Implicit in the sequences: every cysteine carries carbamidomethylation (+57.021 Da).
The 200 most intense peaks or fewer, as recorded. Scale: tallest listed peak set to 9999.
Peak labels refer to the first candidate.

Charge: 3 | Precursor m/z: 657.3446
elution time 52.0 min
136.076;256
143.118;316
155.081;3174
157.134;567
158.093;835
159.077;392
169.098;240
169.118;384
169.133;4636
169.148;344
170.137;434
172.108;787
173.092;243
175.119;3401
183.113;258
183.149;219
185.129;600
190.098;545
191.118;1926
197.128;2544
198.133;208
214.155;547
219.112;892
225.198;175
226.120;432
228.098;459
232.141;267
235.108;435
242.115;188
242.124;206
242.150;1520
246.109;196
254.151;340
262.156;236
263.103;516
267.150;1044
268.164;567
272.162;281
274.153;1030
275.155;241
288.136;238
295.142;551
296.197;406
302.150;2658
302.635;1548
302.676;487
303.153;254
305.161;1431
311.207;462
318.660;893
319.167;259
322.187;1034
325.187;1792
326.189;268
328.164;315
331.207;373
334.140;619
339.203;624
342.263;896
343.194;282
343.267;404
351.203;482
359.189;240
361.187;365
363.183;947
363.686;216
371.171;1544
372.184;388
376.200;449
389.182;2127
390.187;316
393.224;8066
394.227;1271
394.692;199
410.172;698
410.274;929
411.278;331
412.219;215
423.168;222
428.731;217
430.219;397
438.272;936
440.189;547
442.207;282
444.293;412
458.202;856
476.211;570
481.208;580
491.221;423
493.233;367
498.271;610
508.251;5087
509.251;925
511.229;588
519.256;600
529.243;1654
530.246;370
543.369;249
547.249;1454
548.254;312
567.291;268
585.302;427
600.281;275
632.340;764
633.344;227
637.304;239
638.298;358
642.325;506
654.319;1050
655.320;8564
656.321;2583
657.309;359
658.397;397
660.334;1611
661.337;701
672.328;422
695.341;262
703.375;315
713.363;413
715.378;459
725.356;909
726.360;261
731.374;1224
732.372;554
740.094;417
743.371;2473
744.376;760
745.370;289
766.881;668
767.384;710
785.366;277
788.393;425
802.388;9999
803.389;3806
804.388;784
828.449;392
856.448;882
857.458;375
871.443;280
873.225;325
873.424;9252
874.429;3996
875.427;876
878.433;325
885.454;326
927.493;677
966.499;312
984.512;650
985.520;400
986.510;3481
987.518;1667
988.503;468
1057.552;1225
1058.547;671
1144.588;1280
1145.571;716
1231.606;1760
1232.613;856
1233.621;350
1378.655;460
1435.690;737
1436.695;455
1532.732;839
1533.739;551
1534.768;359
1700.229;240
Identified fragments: 175.12 y1 +R, 322.19 y2 +F, 393.22 y3 +A, 508.25 y4 +D, 655.32 y5 +F, 328.16 y5++, 802.39 y6 +F, 873.42 y7 +A, 986.51 y8 +L, 1057.55 y9 +A, 1144.59 y10 +S, 1231.61 y11 +S, 1435.69 y13 +GF, 766.88 y14++ +P, 242.15 b3 +AGI, 339.20 b4 +P, 438.27 b5 +V, 984.51 b11, 158.09 y1-NH3, 305.16 y2-NH3, 376.20 y3-NH3, 491.22 y4-NH3, 637.30 y5-H2O, 638.30 y5-NH3, 785.37 y6-NH3, 966.50 b11-H2O, 214.16 a3, 311.21 a4, 410.27 a5, 155.08 int PG, 157.13 int AL-CO, 159.08 int SA, 169.13 int PV-CO, 185.13 int AL, 191.12 int AF-CO, 197.13 int PV, 219.11 int AF, 228.10 int SSA-H2O, 235.11 int FS, 246.11 int SSA, 254.15 int VPG, 263.10 int FD, 267.15 int FF-CO, 268.16 int GIP, 272.16 int SAL, 295.14 int FF, 302.15 int PGF, 334.14 int FDA, 351.20 int PVPG, 389.18 int PGFS, 410.17 int FFD, 476.21 int PGFSS, 481.21 int AFFD, 498.27 int PVPGF, 547.25 int PGFSSA, 585.30 int PVPGFS, 170.14 int PV-CO iso1, 198.13 int PV iso1, 303.15 int PGF iso1, 390.19 int PGFS iso1, 394.23 y3 iso1, 411.28 a5 iso1, 509.25 y4 iso1, 548.25 int PGFSSA iso1, 656.32 y5 iso1, 767.38 y14++ iso1, 803.39 y6 iso1, 804.39 y6 iso2, 874.43 y7 iso1, 875.43 y7 iso2, 985.52 b11 iso1, 987.52 y8 iso1, 1058.55 y9 iso1, 1232.61 y11 iso1, 1233.62 y11 iso2, 1436.70 y13 iso1
Matches:
* AGIPVPGFSSALAFFDAFR (prob. 99%)
Theoretical neutral mass: 1969.0098 Da
Error: +1.1 ppm
Explained intensity: 71%
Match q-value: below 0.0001
Taxon: Echinococcus multilocularis
Residues the ladder does not order: A1-I3, G7-F8

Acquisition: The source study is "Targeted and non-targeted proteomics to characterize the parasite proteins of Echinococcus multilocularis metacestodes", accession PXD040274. This one is from Echinococcus multilocularis. The sample: material: metacestode vesicle tissue; method: nanoLC C18, Q Exactive, data-dependent label-free. Proteins were subjected to digestion with trypsin. The spectra were recorded with HCD fragmentation.